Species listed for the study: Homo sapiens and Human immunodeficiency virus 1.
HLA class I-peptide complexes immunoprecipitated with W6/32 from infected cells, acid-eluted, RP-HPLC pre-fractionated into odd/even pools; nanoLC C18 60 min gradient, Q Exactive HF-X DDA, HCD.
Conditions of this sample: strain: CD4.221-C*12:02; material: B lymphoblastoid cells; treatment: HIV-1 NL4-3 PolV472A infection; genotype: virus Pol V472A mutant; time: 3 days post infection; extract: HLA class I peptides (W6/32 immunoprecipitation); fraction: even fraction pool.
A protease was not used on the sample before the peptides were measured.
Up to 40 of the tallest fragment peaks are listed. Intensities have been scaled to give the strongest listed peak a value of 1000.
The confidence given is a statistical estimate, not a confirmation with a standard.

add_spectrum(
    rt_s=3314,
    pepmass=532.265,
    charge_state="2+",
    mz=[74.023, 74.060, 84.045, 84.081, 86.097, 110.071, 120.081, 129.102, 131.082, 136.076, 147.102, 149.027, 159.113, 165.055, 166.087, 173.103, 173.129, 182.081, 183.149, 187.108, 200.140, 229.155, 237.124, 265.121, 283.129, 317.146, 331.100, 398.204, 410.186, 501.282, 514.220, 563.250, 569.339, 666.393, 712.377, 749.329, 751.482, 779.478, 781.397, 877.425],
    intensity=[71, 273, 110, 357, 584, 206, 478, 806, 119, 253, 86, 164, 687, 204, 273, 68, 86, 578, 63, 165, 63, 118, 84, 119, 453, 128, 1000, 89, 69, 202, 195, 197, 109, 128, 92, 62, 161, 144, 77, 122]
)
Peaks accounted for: 84.081 [immonium K-NH3], 159.113 [a2+], 187.108 [b2+], 265.121 [y2+], 501.282 [b4+], 563.250 [y5+], 712.377 [b6+], 749.329 [y6+], 781.397 [b7-H2O+], 877.425 [y7+]
Rank 1: SVKWPNSVM[+15.9949] - firm
Modifications: oxidation on M9
Chemical formula: C47H74N12O14S
Calculated mass: 1062.5168 Da
Cleavages seen: 5 of 8
Source protein: Mitotic deacetylase-associated SANT domain protein (MIDEAS, Q6PJG2)
Position in protein: 94-102